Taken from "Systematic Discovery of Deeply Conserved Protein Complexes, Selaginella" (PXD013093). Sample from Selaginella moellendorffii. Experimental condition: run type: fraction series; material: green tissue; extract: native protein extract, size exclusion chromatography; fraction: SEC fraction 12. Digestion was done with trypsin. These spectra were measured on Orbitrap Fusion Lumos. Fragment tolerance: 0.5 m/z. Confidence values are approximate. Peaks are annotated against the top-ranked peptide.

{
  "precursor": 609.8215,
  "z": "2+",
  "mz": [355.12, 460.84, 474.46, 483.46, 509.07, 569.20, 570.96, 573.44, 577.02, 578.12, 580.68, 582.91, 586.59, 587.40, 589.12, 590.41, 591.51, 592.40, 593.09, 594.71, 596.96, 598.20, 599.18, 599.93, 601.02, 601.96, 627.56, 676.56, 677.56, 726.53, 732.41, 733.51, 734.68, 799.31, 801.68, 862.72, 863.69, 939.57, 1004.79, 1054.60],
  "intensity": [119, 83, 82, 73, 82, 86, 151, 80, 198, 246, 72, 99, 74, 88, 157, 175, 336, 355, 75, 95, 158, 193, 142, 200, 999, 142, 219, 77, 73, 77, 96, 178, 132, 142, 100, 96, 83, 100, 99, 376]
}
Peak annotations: 474.46 -> y(4), 601.02 -> prec-18^2+, 676.56 -> y(6), 733.51 -> y(7), 862.72 -> y(8), 939.57 -> b(10)-18, 1004.79 -> y(10)
Proposed peptide: LTAAEGDSLVSR - 45%; REAEMALRSR - 45%
The evidence is split between these peptides.
Observed mass: 1217.628 Da